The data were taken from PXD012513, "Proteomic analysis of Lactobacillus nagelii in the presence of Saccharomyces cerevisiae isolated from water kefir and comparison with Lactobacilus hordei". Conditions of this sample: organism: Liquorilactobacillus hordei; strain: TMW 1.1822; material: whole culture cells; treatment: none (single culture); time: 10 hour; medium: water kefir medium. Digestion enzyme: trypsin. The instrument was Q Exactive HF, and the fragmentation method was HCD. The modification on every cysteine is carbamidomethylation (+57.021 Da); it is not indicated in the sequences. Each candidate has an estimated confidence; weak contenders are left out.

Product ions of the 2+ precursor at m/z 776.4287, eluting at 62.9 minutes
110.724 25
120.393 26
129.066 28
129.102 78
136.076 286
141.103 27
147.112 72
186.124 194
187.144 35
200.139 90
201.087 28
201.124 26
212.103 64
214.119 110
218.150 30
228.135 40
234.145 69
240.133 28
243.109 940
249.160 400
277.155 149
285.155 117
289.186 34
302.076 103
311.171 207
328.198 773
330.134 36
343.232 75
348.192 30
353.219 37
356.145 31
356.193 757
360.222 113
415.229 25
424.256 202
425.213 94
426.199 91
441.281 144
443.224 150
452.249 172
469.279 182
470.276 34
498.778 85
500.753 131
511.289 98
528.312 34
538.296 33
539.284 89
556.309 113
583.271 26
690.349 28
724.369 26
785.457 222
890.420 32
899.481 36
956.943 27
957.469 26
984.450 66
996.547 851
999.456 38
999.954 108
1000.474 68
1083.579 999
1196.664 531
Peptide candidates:
1) AGNIISPNPNTIAAAK, probability 99%
Modifications: none; Elemental formula: C67H114N20O22; Monoisotopic mass: 1550.8417 Da; Bond coverage: 10 of 15; Neutral mass: 1550.843 Da; Residues the ladder does not order: A1-G2, P7-N8, P9-I12
Explained peaks: 1083.579 [y11]; 243.109 [b3]; 996.547 [y10]; 328.198 [a4]; 356.193 [b4]; 1196.664 [y12]; 785.457 [y8]; 469.279 [b5]; 452.249 [b5-NH3]; 441.281 [a5]; 285.155 [internal-GNI]; 556.309 [b6]; 360.222 [y4]; 214.119 [internal-AAA]; 200.139 [y2-H2O]; 539.284 [b6-NH3]; 498.778 [y10(2+)]; 129.102 [y1-H2O]; 147.112 [y1]; 212.103 [internal-PN]; 228.135 [internal-NI]; 289.186 [y3]; 528.312 [a6]; 538.296 [b6-H2O]; 218.150 [y2]; 129.066 [b2]; 201.124 [y2-NH3]